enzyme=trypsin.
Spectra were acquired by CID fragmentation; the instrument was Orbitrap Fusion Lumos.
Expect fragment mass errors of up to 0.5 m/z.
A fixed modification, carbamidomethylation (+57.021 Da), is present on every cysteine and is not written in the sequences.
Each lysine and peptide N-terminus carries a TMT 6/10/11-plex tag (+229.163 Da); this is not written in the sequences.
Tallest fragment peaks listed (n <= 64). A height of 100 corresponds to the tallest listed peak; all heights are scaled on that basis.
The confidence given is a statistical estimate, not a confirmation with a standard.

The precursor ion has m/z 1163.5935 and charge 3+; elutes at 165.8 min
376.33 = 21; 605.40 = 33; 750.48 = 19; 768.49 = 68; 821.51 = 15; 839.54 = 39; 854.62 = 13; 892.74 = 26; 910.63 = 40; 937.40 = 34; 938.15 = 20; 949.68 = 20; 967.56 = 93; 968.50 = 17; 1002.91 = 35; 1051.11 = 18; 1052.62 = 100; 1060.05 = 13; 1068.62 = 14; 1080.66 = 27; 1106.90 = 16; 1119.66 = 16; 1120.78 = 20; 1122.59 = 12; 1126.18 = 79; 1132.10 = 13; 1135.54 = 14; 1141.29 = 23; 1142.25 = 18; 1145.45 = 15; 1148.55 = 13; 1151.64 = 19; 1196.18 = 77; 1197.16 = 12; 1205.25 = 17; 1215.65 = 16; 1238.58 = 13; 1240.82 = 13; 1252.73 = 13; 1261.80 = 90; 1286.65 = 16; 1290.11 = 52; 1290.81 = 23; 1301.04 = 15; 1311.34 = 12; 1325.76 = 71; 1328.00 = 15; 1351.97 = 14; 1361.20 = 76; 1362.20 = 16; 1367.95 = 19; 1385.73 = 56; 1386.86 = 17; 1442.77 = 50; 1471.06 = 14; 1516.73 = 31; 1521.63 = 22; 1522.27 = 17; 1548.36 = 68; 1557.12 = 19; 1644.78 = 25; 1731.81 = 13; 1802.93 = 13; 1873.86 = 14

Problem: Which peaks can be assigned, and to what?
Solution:
y1+	376.33
y4+	605.40
y5+	768.49
y6+	839.54
y7+	910.63
y8+	967.56
y9+	1080.66
y10+	1151.64
y11+	1238.58
b8+	1068.62
b9+	1215.65
b10+	1286.65
b12+	1516.73
b14+	1644.78
b15+	1731.81
b16+	1802.93
b17+	1873.86
b17++	937.40
b18++	1002.91
b20++	1126.18
b22++	1205.25
b23++	1261.80
b24++	1290.11
b25++	1325.76
b26++	1361.20
b27++	1442.77
b29++	1521.63
y5-H2O+	750.48
y6-H2O+	821.51
b22-H2O++	1196.18
b23-H2O++	1252.73
b30-H2O++	1548.36
y18-H2O++ or y8-H2O+	949.68
y20++ or b19++	1052.62
b11+ or y12+	1385.73
y8+ M+1	968.50

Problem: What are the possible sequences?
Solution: SGPEYASFFAVMGASAAMVFSALGAAYGTAK
Confidence: 0.99